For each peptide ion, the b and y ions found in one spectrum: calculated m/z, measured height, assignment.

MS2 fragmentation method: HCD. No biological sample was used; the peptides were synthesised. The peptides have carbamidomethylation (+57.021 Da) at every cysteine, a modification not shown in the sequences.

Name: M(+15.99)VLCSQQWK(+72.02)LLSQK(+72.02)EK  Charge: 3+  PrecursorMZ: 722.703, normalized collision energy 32
147.113	91	y1
247.111	26	b2
276.155	17	y2
346.185	12	y5 2+
360.195	35	b3
476.271	28	y3
604.330	45	y4
652.366	4	y9 2+
691.362	58	y5
781.889	2	b12 2+
804.446	99	y6
845.918	20	b13 2+
903.956	18	y13 2+
917.530	100	y7
945.976	5	b14 2+
1117.646	23	y8

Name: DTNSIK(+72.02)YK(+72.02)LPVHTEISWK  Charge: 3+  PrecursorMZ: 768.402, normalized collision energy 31
147.113	46	y1
217.082	47	b2
331.125	12	b3
333.192	10	y2
382.203	7	y6 2+
418.157	53	b4
420.224	39	y3
450.732	11	y7 2+
500.267	11	y8 2+
531.241	6	b5
533.308	17	y4
548.793	25	y9 2+
604.314	37	b9 2+
605.335	19	y10 2+
662.351	4	y5
705.393	33	y11 2+
731.357	20	b6
763.398	27	y6
786.925	51	y12 2+
821.428	2	b13 2+
886.983	48	y13 2+
900.457	20	y7
942.491	5	b15 2+
987.041	5	y15 2+
999.526	5	y8
1044.062	2	y16 2+
1096.579	100	y9
1209.663	38	y10
1403.742	4	b11
1409.779	26	y11
1572.842	23	y12

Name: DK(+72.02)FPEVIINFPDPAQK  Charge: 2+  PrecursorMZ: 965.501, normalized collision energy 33
147.113	8	y1
275.171	9	y2
316.150	100	b2
346.208	6	y3
443.261	97	y4
463.219	44	b3
558.288	3	y5
621.348	2	y11 2+
655.341	64	y6
689.314	2	b5
734.396	2	y13 2+
788.383	4	b6
802.409	27	y7
901.467	2	b7
916.452	34	y8
1029.536	38	y9
1142.620	30	y10
1241.689	12	y11
1370.731	5	y12
1467.784	53	y13
1614.853	5	y14

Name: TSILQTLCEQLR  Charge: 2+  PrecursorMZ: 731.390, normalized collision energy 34
175.119	23	y1
189.087	18	b2
288.203	9	y2
302.171	29	b3
409.713	1	y6 2+
415.255	9	b4
416.262	10	y3
524.266	1	y8 2+
543.314	1	b5
545.304	10	y4
580.808	1	y9 2+
705.335	39	y5
818.419	42	y6
919.467	100	y7
1047.525	89	y8
1160.609	58	y9
1273.693	6	y10

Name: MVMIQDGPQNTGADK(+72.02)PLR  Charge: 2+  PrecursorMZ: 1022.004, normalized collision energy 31
175.119	23	y1
231.116	93	b2
288.203	4	y2
362.157	100	b3
385.256	61	y3
475.241	18	b4
585.372	38	y4
603.299	5	b5
634.833	5	y11 2+
663.344	4	y12 2+
700.399	13	y5
718.326	9	b6
720.857	1	y13 2+
771.436	8	y6
775.348	3	b7
784.887	11	y14 2+
828.457	31	y7
829.879	1	b15 2+
841.429	9	y15 2+
872.400	1	b8
906.949	1	y16 2+
929.505	23	y8
1000.459	1	b9
1043.548	20	y9
1114.502	2	b10
1171.607	4	y10
1215.550	3	b11
1268.659	31	y11
1272.571	1	b12
1325.681	49	y12
1440.708	35	y13
1568.766	32	y14
1681.850	8	y15
1812.891	2	y16

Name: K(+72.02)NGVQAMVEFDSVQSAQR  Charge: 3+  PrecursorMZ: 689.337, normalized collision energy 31
175.119	90	y1
231.127	53	y4 2+
303.178	18	y2
315.166	63	b2
335.680	3	b6 2+
344.690	8	y6 2+
372.188	17	b3
374.215	21	y3
461.247	55	y4
589.305	100	y5
633.310	3	y11 2+
646.303	1	b11 2+
670.352	28	b6
688.374	34	y6
775.406	44	y7
803.383	17	b14 2+
876.423	4	y16 2+
890.433	43	y8
946.446	6	b17 2+
1037.501	34	y9
1166.544	7	y10
1265.612	8	y11

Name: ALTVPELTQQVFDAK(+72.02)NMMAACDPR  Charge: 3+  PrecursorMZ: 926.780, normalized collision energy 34
175.119	15	y1
185.128	14	b2
272.172	100	y2
286.176	17	b3
385.245	2	b4
857.457	2	b15 2+
1116.556	3	b20 2+

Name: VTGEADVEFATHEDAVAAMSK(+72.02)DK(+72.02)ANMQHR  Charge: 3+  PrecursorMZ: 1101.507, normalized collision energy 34
175.119	100	y1
201.123	28	b2
258.145	16	b3
312.178	19	y2
387.187	19	b4
440.236	20	y3
571.277	18	y4
573.251	11	b6
672.320	17	b7
679.828	13	y10 2+
685.320	31	y5
745.348	11	y11 2+
756.357	38	y6
786.844	10	b15 2+
956.473	49	y7
1071.500	45	y8
1142.526	13	y19 2+
1271.616	23	y9
1316.100	14	y22 2+
1358.648	50	y10
1489.689	22	y11
1560.726	30	y12
1631.763	30	y13
1730.831	15	y14
1801.868	13	y15

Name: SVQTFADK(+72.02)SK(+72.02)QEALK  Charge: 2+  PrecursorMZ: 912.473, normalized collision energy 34
147.113	39	y1
187.108	54	b2
260.197	26	y2
315.166	49	b3
331.234	34	y3
416.214	50	b4
460.277	38	y4
588.335	36	y5
634.320	4	b6
788.451	39	y6
875.483	77	y7
1075.599	53	y8
1190.626	71	y9
1261.663	100	y10
1408.732	51	y11
1509.780	43	y12

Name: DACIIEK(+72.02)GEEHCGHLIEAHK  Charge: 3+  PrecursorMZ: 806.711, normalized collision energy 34
147.113	100	y1
187.071	64	b2
284.172	91	y2
355.209	52	y3
484.251	70	y4
544.750	21	b9 2+
573.270	21	b5
597.336	56	y5
758.852	33	y13 2+
854.856	34	b14 2+
904.500	50	y8

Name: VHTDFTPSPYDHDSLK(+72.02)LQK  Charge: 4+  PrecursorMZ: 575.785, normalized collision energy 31
147.113	20	y1
227.108	2	b4 2+
237.135	44	b2
275.171	15	y2
338.182	12	b3
351.166	13	b6 2+
388.255	9	y3
399.693	1	b7 2+
440.226	4	y10 3+
443.209	3	b8 2+
453.209	28	b4
472.577	5	y11 3+
491.735	1	b9 2+
520.790	8	y8 2+
533.939	13	y13 3+
571.590	2	b15 3+
578.304	8	y9 2+
588.372	6	y4
600.278	57	b5
638.295	1	b16 3+
659.836	16	y10 2+
701.325	24	b6
701.456	4	y5
708.362	100	y11 2+
734.355	3	y18 3+
751.878	40	y12 2+
788.488	15	y6
800.404	53	y13 2+
856.881	2	b15 2+
885.410	1	b8
903.515	8	y7
1040.573	14	y8
1145.526	1	b10
1155.600	5	y9
1318.664	3	y10
1415.717	3	y11

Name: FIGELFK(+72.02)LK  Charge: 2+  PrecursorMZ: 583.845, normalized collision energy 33
147.113	4	y1
260.197	6	y2
261.160	15	b2
318.181	5	b3
447.224	9	b4
460.313	19	y3
560.308	2	b5
607.381	18	y4
720.465	16	y5
849.508	5	y6
906.529	100	y7
1019.614	8	y8

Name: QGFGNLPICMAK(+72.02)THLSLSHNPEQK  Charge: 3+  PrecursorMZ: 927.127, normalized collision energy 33
147.113	8	y1
186.087	3	b2
275.171	19	y2
404.214	4	y3
501.267	100	y4
615.310	28	y5
617.304	4	b6
645.333	4	y11 2+
695.857	3	y12 2+
752.369	14	y6
795.915	5	y13 2+
831.434	8	y14 2+
839.401	17	y7
896.954	3	y15 2+
952.485	12	y8
1039.517	32	y9
1152.601	13	y10
1289.660	14	y11
1390.707	15	y12
1590.823	5	y13
1661.861	4	y14